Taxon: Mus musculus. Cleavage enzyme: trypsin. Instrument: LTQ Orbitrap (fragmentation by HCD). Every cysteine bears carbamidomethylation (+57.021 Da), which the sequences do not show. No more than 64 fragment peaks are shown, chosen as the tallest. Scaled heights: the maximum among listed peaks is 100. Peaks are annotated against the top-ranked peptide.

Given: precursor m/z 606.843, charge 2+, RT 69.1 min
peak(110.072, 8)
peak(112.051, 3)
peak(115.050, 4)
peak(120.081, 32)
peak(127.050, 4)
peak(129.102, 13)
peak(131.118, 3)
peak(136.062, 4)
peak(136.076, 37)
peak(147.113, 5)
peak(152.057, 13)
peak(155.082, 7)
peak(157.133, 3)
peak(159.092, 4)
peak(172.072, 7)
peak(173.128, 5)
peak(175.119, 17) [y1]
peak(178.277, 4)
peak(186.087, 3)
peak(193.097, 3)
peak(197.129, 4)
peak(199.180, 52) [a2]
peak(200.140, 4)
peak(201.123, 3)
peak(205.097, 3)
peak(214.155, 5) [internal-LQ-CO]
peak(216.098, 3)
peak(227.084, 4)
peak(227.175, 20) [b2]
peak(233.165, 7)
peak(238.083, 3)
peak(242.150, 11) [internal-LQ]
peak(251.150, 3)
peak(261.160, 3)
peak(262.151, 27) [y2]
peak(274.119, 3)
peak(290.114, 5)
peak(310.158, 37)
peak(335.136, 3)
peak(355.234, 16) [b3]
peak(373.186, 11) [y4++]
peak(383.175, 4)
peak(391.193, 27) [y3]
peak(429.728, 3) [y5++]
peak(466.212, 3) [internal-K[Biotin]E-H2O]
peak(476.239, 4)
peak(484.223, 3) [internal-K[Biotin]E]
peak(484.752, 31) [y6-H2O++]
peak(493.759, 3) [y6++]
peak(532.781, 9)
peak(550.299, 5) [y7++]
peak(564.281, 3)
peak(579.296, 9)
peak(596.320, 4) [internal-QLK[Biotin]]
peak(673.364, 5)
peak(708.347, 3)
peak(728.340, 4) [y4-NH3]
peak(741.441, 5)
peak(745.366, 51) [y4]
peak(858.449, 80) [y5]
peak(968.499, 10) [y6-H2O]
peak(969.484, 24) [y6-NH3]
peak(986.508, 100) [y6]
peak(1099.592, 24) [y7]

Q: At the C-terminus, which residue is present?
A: The residue is arginine (R).

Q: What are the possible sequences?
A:
- ILQLK[Biotin]ESR (90%)

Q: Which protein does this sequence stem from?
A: Splicing factor 3B subunit 2 (Sf3b2, Q3UJB0), residues 259 to 266.

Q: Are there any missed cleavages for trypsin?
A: Missed sites: 0.

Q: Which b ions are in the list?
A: b2 and b3.

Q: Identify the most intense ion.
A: Identity of m/z 986.508: y6 - the last 6 residues (QLKESR), charge 1+.